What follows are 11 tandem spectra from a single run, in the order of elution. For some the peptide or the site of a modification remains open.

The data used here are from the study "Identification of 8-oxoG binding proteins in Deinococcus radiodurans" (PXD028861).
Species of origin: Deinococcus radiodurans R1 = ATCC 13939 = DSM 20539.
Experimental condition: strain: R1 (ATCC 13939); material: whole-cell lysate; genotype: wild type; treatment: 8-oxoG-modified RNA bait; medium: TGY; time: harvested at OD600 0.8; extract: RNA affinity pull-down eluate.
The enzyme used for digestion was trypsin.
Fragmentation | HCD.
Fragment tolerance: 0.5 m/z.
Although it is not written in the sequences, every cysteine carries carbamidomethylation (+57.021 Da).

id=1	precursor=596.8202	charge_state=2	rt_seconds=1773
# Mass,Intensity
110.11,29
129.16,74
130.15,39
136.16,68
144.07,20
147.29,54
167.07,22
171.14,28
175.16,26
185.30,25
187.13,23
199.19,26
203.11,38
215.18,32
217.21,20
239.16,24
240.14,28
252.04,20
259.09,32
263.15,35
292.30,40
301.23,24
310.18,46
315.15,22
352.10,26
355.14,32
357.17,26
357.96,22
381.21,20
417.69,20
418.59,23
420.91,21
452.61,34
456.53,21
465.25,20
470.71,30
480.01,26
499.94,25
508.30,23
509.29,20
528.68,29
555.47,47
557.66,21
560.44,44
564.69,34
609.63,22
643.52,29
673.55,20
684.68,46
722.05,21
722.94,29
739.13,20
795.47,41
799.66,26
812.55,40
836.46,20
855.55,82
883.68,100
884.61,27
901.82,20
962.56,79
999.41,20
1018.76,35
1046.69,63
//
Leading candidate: RVGIEEQAYK (85%)
PTMs: none; Backbone bonds with an ion: 4 of 9; Organism: Deinococcus radiodurans; Residues whose order the peaks leave open: R1-E5, E6-Q7
Peak identities:
129.16 a1 or y1-H2O
136.16 Imm-Y
147.29 y1
292.30 y2-H2O
310.18 y2
381.21 y3
555.47 b5
812.55 b7
883.68 b8
884.61 b8 iso1
1046.69 b9

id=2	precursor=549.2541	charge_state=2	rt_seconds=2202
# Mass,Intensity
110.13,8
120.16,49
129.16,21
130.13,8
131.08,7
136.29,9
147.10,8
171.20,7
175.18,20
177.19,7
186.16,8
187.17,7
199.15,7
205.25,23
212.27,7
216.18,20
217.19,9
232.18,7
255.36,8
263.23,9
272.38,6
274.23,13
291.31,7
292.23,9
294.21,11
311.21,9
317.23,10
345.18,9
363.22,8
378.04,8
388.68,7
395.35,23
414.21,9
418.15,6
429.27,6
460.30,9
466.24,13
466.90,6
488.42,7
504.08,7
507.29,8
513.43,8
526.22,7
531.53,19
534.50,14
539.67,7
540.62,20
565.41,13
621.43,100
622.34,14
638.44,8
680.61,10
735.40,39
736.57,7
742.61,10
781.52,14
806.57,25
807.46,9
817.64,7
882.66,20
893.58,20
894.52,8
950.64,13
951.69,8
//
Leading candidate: FGSANPEGYR (98%)
PTMs: none; Backbone bonds with an ion: 7 of 9; Organism: Deinococcus radiodurans; Residues whose order the peaks leave open: P6-E7, G8-Y9
Peak identities:
136.29 Imm-Y
175.18 y1
177.19 a2
205.25 b2
274.23 b3-H2O
292.23 b3
311.21 y5^2
363.22 b4
395.35 y3
460.30 b5-NH3
507.29 y4-NH3
540.62 parent-H2O^2
621.43 y5
622.34 y5 iso1
735.40 y6
736.57 y6 iso1
806.57 y7
807.46 y7 iso1
893.58 y8
894.52 y8 iso1
950.64 y9
951.69 y9 iso1

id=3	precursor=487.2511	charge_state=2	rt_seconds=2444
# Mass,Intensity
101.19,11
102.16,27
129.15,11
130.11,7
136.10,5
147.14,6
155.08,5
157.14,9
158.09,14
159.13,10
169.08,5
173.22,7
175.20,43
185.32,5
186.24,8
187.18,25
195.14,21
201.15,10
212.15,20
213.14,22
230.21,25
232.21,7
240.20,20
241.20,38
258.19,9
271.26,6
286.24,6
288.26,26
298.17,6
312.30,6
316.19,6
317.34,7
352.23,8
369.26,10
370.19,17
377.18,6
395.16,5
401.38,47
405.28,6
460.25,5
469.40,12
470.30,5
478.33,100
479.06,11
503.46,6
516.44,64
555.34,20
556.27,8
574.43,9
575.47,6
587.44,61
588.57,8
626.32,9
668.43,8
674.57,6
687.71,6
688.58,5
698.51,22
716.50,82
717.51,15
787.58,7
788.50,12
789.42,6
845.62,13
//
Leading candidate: QEEADLLR (99%)
PTMs: none; Backbone bonds with an ion: 7 of 7; Organism: Deinococcus radiodurans; Residues whose order the peaks leave open: none
Peak identities:
101.19 a1
157.14 y1-H2O
158.09 y1-NH3
175.20 y1
230.21 a2
240.20 b2-H2O
241.20 b2-NH3
258.19 b2
271.26 y2-NH3
288.26 y2
369.26 b3-H2O
370.19 b3-NH3
401.38 y3
478.33 parent-H2O^2
516.44 y4
555.34 b5-H2O
587.44 y5
588.57 y5 iso1
668.43 b6-H2O
698.51 y6-H2O
716.50 y6
717.51 y6 iso1
845.62 y7

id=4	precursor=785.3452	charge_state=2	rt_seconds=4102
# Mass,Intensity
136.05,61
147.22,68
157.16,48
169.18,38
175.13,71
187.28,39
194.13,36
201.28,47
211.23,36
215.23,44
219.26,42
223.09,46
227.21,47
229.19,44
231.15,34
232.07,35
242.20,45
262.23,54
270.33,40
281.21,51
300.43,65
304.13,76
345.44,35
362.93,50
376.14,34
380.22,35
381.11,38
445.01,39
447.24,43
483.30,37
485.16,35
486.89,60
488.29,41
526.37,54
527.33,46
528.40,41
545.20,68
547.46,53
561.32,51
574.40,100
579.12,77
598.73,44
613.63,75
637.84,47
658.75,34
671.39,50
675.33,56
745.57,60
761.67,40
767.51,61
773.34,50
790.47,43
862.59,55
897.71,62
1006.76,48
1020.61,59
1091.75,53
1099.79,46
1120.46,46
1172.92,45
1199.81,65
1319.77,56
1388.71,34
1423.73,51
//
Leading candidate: T[Phospho]QVGRLCGAGDAER (75%)
Peak identities:
157.16 y1-H2O
175.13 y1
304.13 y2
381.11 a3
547.46 y5
675.33 y7
1388.71 y13

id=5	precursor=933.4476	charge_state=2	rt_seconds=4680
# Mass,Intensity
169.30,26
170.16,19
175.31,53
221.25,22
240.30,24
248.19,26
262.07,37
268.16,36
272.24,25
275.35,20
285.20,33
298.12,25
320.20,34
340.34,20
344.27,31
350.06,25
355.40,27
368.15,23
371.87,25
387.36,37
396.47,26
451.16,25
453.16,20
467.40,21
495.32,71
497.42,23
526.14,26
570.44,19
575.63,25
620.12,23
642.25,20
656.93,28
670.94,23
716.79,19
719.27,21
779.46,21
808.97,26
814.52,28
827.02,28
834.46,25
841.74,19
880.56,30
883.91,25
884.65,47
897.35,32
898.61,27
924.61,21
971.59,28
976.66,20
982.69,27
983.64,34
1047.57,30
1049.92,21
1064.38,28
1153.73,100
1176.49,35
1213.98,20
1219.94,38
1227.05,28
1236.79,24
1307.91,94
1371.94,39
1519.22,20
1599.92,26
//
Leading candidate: APVAGVAM[Oxidation]GLVMEGDNYR (90%)
PTMs: oxidation on M8; Backbone bonds with an ion: 8 of 17; Organism: Deinococcus radiodurans; Residues whose order the peaks leave open: A1-P2, A4-G5, A7-M8, G9-L10, M12-Y17
Peak identities:
169.30 b2
175.31 y1
240.30 a3
268.16 b3
320.20 y2-H2O
396.47 b5
467.40 a6
495.32 b6
884.65 y7
924.61 parent-H2O^2
982.69 b11
983.64 y8
1153.73 y10
1371.94 y12

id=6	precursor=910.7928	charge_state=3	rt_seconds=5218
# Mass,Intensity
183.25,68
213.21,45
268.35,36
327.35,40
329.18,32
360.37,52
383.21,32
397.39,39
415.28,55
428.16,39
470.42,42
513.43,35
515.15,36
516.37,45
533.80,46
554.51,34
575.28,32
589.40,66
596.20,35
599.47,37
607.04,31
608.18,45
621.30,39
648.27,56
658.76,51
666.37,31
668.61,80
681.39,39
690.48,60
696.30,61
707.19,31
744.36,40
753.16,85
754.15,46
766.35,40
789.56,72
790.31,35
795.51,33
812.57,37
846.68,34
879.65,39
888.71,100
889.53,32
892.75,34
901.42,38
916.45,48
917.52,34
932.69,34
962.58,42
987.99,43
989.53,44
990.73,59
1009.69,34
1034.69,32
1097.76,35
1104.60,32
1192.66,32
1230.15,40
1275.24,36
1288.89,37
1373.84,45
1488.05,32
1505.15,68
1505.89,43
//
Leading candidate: QNNLQDVDVSIPLGTM[Oxidation]TVVTGPSGSGK (90%)
PTMs: oxidation on M16; Backbone bonds with an ion: 10 of 26; Organism: Deinococcus radiodurans; Residues whose order the peaks leave open: Q1-L4, Q5-D6, D8-I11, P12-L13, G14-M16, G21-K27
Peak identities:
329.18 a3
470.42 b4
589.40 y7
648.27 y14^2
690.48 y8
753.16 y16^2
789.56 y9
812.57 b7
888.71 y10
889.53 y10 iso1
989.53 y11
1009.69 y21^2

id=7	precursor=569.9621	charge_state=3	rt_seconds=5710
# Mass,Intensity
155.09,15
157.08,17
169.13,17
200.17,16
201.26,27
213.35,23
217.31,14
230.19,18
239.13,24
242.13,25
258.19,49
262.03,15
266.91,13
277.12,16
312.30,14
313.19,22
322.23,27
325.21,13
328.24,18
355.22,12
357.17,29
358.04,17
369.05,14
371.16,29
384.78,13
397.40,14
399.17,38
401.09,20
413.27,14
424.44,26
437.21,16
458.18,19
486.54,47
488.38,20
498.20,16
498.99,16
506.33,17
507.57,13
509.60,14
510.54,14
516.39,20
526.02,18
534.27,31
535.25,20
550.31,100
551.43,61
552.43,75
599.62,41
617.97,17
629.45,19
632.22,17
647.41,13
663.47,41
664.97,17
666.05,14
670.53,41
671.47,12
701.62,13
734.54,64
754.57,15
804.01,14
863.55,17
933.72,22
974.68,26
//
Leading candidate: FGLSEIQAQAILDM[Oxidation]R (99%)
PTMs: oxidation on M14; Backbone bonds with an ion: 8 of 14; Organism: Deinococcus radiodurans; Residues whose order the peaks leave open: F1-E5, A8-Q9, M14-R15
Peak identities:
322.23 y2
437.21 y3
516.39 b5-H2O
534.27 b5
550.31 y4
629.45 b6-H2O
647.41 b6
663.47 y5
734.54 y6
933.72 y8
974.68 b9

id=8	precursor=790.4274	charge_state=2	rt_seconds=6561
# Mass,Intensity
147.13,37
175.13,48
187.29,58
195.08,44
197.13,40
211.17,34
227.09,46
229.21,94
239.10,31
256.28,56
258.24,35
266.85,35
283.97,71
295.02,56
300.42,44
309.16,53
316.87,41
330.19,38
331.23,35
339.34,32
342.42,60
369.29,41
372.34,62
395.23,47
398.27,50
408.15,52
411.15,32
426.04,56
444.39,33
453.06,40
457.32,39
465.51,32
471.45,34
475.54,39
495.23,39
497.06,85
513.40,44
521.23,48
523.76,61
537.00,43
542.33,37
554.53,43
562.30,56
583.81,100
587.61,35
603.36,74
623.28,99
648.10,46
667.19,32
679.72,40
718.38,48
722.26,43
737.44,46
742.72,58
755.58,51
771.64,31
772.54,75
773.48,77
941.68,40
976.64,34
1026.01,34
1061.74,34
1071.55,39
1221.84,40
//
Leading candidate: none found

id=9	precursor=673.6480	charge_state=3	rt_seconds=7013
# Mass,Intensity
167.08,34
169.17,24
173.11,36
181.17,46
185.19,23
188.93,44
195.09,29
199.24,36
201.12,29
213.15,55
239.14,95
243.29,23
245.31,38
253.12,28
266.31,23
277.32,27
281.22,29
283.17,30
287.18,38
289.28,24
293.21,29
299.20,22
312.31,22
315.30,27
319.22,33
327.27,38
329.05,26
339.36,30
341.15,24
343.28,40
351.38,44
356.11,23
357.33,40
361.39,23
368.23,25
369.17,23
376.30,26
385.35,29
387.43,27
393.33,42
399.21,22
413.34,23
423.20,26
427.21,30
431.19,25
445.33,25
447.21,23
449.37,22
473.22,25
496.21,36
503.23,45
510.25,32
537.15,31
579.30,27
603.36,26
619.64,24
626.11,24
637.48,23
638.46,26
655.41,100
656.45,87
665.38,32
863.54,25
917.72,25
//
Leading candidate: unassigned

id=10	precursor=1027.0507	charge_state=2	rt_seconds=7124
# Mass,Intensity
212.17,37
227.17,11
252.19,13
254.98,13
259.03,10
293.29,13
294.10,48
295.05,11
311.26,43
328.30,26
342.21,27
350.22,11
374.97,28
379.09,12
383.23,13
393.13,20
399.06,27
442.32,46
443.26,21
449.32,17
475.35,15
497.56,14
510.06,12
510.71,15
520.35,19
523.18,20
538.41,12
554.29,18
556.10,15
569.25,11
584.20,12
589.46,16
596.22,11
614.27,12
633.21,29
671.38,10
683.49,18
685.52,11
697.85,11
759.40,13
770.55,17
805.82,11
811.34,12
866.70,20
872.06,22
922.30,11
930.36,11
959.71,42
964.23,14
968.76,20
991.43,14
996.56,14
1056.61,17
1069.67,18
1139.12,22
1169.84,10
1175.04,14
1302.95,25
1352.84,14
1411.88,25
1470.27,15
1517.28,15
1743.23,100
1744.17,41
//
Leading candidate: NPVPEDVETLSAVFLPLGR (90%)
PTMs: none; Backbone bonds with an ion: 5 of 18; Organism: Deinococcus radiodurans; Residues whose order the peaks leave open: N1-P2, P4-V7, E8-L10, S11-L15, P16-R19
Peak identities:
212.17 b2
293.29 b3-H2O
294.10 b3-NH3
311.26 b3
328.30 y3-NH3
442.32 y4
520.35 b5-NH3
538.41 y5-NH3
685.52 y6-NH3
872.06 y16^2
959.71 y9
1302.95 y12
1743.23 y16
1744.17 y16 iso1

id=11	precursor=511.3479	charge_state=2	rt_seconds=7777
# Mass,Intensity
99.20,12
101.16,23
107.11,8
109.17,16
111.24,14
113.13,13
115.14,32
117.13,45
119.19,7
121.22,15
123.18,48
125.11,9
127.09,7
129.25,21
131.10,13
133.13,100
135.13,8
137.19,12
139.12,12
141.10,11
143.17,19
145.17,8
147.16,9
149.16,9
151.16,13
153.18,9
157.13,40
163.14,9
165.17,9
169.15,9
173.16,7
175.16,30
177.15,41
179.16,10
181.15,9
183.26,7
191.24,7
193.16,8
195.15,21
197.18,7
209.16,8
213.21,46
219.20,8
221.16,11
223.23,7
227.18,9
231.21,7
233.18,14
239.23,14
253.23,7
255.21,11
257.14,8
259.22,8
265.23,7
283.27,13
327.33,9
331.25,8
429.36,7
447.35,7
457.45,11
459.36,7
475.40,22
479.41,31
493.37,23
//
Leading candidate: unknown